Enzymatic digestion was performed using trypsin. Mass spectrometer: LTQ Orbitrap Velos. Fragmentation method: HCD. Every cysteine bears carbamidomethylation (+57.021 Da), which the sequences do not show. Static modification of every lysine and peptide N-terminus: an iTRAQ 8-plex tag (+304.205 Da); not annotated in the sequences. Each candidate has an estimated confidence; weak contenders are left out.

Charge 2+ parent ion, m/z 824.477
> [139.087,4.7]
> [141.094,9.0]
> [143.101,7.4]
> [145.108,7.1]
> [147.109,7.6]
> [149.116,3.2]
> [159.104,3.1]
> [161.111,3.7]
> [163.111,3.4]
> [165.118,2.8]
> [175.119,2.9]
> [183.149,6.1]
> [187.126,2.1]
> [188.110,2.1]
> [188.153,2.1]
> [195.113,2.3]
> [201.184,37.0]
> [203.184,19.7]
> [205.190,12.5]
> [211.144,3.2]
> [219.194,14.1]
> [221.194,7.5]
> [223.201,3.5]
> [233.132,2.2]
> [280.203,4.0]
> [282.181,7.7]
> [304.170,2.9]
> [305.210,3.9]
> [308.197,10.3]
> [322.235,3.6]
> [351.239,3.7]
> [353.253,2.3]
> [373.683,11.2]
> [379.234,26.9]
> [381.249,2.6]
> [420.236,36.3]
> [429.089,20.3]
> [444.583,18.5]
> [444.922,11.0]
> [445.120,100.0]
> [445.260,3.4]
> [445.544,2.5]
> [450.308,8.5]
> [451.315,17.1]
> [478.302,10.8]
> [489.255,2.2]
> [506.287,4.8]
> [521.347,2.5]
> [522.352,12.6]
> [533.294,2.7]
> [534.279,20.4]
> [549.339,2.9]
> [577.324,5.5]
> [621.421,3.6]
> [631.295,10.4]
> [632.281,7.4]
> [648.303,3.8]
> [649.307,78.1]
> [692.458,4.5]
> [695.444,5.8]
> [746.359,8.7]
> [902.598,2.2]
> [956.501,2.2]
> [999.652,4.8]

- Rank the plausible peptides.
  - DNDPPIAVAK [99%]

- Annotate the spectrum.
  282.18 -> internal-PIA | 305.21 -> whole tag | 308.20 -> internal-PPI | 379.23 -> internal-PPIA | 381.25 -> internal-PIAV | 420.24 -> b1 | 451.32 -> y1 | 478.30 -> internal-PPIAV | 506.29 -> a2 | 522.35 -> y2 | 534.28 -> b2 | 549.34 -> internal-PPIAVA | 621.42 -> y3 | 631.30 -> b3-H2O | 632.28 -> b3-NH3 | 649.31 -> b3 | 692.46 -> y4 | 746.36 -> b4 | 902.60 -> y6 | 956.50 -> b6 | 999.65 -> y7

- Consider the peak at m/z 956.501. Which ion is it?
  Peak at m/z 956.501, assigned b6: the first 6 residues (DNDPPI), charge 1+.